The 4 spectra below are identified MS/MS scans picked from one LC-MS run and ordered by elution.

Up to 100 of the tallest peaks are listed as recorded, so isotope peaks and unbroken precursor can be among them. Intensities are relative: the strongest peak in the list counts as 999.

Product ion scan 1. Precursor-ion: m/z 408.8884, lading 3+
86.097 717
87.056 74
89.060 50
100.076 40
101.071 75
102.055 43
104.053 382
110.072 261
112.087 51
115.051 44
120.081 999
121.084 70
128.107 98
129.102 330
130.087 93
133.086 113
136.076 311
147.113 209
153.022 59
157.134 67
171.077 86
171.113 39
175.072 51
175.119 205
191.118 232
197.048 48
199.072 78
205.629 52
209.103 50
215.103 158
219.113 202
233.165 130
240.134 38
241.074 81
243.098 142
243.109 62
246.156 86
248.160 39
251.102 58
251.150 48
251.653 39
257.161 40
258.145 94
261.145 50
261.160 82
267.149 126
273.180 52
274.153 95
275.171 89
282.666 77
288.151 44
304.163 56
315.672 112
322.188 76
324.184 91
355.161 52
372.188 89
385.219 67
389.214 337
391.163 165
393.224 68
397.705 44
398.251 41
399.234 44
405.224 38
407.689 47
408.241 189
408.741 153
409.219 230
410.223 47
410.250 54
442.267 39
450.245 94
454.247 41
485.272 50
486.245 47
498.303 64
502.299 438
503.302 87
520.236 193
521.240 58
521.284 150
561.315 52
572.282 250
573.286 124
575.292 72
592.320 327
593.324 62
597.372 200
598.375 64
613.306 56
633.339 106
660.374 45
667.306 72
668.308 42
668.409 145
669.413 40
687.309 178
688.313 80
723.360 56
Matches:
- ALHAQAMINQK 99%
Molecular formula: C52H89N17O15S
Source protein: Combover, isoform A (cmb, Q9VU76)
Organism: Drosophila melanogaster
Stretches of unproven order: A1-H3
Explained peaks:
ion	m/z
Imm-L/I	86.097
Imm-N	87.056
Imm-Q	101.071
Imm-M	104.053
Imm-H	110.072
y1-H2O	129.102
y1-NH3	130.087
y1	147.113
a2	157.134
y2-H2O	257.161
y2-NH3	258.145
b5^2	261.145
y2	275.171
b6-NH3^2	288.151
b3	322.188
y3-NH3	372.188
y3	389.214
b4	393.224
int LHAQ	450.245
y4-NH3	485.272
y4	502.299
y4 isotope	503.302
b5	521.284
b6-NH3	575.292
b6	592.320
b6 isotope	593.324
y5	633.339
b7	723.360

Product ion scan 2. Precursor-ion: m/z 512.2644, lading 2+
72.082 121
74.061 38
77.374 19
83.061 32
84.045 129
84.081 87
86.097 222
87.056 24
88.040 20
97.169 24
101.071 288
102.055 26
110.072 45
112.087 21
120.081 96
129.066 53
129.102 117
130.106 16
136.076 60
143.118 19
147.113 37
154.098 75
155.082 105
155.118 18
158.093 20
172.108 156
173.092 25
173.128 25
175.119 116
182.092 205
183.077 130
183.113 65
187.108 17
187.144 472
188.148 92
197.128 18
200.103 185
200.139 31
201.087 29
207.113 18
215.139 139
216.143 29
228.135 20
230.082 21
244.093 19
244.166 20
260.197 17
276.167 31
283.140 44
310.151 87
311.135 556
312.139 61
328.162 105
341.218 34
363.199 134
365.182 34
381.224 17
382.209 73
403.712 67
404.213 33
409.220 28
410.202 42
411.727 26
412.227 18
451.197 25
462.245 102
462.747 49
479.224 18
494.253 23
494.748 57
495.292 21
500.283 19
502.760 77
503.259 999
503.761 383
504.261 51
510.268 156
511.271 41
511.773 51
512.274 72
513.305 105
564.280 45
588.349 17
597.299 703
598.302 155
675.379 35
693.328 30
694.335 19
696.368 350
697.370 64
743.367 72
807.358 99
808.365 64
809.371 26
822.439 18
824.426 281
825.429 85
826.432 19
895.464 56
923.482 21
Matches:
- QAQVSFSTR 99%
Molecular formula: C43H70N14O15
Source protein: Uncharacterized protein DmX (Rbcn-3A, Q24593)
Organism: Drosophila melanogaster
Stretches of unproven order: none
Explained peaks:
ion	m/z
Imm-V	72.082
Imm-T	74.061
Imm-Q-NH3	84.045
a1	101.071
Imm-R-NH3	112.087
Imm-F	120.081
y1-NH3	158.093
a2	172.108
y1	175.119
b2-H2O	182.092
b2-NH3	183.077
int VS	187.108
b2	200.103
int QV-CO	200.139
int QV	228.135
y2	276.167
b3-H2O	310.151
b3-NH3	311.135
b3-NH3 isotope	312.139
b3	328.162
y3	363.199
y7-H2O^2	403.712
y7-H2O^2 isotope	404.213
b4-H2O	409.220
b4-NH3	410.202
p-H2O^2	503.259
p-H2O^2 isotope	503.761
p-H2O^2 2nd isotope	504.261
y4	510.268
y4 isotope	511.271
y5	597.299
y5 isotope	598.302
y6	696.368
y6 isotope	697.370
y7	824.426
y7 isotope	825.429
y7 2nd isotope	826.432
y8	895.464

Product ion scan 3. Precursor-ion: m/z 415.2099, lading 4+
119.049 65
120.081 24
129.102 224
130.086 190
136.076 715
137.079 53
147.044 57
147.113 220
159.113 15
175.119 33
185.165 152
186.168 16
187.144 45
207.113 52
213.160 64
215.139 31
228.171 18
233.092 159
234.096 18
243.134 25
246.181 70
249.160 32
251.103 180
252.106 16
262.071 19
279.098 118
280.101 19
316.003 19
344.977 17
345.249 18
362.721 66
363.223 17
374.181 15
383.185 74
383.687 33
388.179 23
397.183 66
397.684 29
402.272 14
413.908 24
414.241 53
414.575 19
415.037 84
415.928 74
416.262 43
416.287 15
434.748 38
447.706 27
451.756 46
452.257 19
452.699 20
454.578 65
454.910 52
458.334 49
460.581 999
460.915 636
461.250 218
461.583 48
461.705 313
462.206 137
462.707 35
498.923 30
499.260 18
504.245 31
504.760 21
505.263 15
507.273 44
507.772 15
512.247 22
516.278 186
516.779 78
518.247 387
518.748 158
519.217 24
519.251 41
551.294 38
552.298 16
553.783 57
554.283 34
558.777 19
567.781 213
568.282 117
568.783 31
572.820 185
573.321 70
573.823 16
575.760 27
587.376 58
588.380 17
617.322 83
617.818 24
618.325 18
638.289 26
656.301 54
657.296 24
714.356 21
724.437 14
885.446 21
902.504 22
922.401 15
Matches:
- YDPREEGSHELVVK 99%
Molecular formula: C72H112N20O25
Stretches of unproven order: P3-E6, G7-S8
Explained peaks:
ion	m/z
y1-H2O	129.102
y1-NH3	130.086
Imm-Y	136.076
Imm-Y isotope	137.079
y1	147.113
int LV-CO	185.165
int LV-CO isotope	186.168
int LV	213.160
int EL-CO	215.139
y2-H2O	228.171
int EL	243.134
y2	246.181
a2	251.103
a2 isotope	252.106
b2	279.098
b2 isotope	280.101
y3	345.249
y6^2	362.721
y6^2 isotope	363.223
y8^2	434.748
y4	458.334
y12^3	460.581
y12^3 isotope	460.915
y12^3 2nd isotope	461.250
y12^3 3rd isotope	461.583
y13^3	498.923
y13^3 isotope	499.260
int PREE	512.247
y5	587.376
y5 isotope	588.380
int PREEGS	656.301
b11^2	657.296
y6	724.437

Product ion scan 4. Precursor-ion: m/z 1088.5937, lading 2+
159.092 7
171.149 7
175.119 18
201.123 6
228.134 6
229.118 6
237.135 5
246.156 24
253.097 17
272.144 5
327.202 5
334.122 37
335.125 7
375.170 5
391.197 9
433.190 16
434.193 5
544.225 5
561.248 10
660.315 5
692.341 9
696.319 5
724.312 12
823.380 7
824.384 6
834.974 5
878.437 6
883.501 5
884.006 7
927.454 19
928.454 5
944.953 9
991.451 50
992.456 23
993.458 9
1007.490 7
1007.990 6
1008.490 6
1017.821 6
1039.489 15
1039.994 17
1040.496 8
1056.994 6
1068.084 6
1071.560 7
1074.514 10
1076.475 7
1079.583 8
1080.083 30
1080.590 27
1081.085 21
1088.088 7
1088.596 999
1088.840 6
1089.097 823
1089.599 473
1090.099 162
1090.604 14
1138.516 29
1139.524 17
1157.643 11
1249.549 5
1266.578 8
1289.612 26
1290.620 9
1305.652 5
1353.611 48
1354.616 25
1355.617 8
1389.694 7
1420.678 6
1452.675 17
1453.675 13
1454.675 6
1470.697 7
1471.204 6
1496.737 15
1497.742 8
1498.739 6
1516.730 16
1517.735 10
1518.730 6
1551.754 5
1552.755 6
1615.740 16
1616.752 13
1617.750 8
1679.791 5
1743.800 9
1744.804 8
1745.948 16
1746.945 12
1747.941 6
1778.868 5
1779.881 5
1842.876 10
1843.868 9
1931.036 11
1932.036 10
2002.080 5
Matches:
- VHAAELQELRQNLSVLEAR 90%
Molecular formula: C93H158N30O30
Source protein: Aluminum tubes, isoform G (alt, Q960Y8)
Organism: Drosophila melanogaster
Stretches of unproven order: V1-H2, A3-E5, L6-E8, L9-E17
Explained peaks:
ion	m/z
y1	175.119
b2	237.135
y2	246.156
y14^2	834.974
b8	878.437
y8-H2O	883.501
p-H2O^2	1079.583
p-NH3^2	1080.083
p-NH3^2 isotope	1080.590
p-NH3^2 2nd isotope	1081.085
p^2	1088.596
p^2 isotope	1089.097
p^2 2nd isotope	1089.599
p^2 3rd isotope	1090.099
b17	1931.036
b17 isotope	1932.036
b18	2002.080
Apparently also in the isolation window: WM[+15.9949]VQYVSQFPSDQEM[+15.9949]IR [z=2] - b2 334.122, b3 433.190, b4 561.248, y5 692.341, b5 724.312, b6 823.380, y8 991.451, y9 1138.516, y10 1266.578, y11 1353.611, y12 1452.675, y13 1615.740, y14 1743.800, y15 1842.876

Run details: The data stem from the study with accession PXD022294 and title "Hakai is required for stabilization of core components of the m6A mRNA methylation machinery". organism=Drosophila melanogaster. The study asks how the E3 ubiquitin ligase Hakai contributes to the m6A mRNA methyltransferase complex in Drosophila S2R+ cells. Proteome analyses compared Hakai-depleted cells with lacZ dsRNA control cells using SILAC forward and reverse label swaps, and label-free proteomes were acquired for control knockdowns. Conditions of this sample: strain: S2R+; material: cells; genotype: control knockdown (lacZ dsRNA). Proteins were proteolysed with trypsin. Spectra were recorded on Q Exactive Plus using HCD fragmentation.